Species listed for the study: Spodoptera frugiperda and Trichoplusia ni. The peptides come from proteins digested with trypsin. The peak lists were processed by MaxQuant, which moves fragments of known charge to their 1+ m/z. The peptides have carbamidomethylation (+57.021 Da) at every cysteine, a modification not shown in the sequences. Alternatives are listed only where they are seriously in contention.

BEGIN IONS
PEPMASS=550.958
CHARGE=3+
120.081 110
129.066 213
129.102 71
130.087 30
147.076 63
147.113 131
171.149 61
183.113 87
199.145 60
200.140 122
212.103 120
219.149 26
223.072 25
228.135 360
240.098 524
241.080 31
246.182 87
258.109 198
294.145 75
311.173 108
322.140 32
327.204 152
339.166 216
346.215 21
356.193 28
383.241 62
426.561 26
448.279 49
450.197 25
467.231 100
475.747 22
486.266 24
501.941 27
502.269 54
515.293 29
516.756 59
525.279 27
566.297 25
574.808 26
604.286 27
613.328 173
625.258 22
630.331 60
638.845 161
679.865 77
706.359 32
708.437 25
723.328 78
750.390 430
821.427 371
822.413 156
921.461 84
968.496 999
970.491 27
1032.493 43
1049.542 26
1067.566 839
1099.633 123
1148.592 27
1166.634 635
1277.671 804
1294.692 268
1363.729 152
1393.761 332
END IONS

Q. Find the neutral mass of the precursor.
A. A neutral mass of 1649.852 Da follows from (m/z − 1.00728) × 3.

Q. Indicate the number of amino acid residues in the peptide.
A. The peptide is 14 residues long.

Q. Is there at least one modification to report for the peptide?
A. No.

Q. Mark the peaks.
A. 147.113 -> y1 +K; 246.182 -> y2 +V; 383.241 -> y3 +H; 613.328 -> y5 +TE; 750.390 -> y6 +H; 821.427 -> y7 +A; 968.496 -> y8 +F; 1067.566 -> y9 +V; 1166.634 -> y10 +V; 1294.692 -> y11 +Q; 1393.761 -> y12 +V; 258.109 -> b2 +EQ; 129.102 -> y1-H2O; 130.087 -> y1-NH3; 475.747 -> y8-H2O 2+; 525.279 -> y9-H2O 2+; 1277.671 -> y11-NH3; 638.845 -> y11-H2O 2+; 240.098 -> b2-H2O; 241.080 -> b2-NH3; 339.166 -> b3-H2O; 467.231 -> b4-H2O; 566.297 -> b5-H2O; 171.149 -> int. VV-CO; 199.145 -> int. VV; 200.140 -> int. QV-CO; 228.135 -> int. QV; 327.204 -> int. VQV; 346.215 -> int. VVF; 356.193 -> int. QVQ; 120.081 -> Imm-F

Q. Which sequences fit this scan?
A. EQVQVVFAHTEHVK (confidence 99%)

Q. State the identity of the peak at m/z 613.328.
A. m/z 613.328 = y5; the last 5 residues (TEHVK), charge 1+.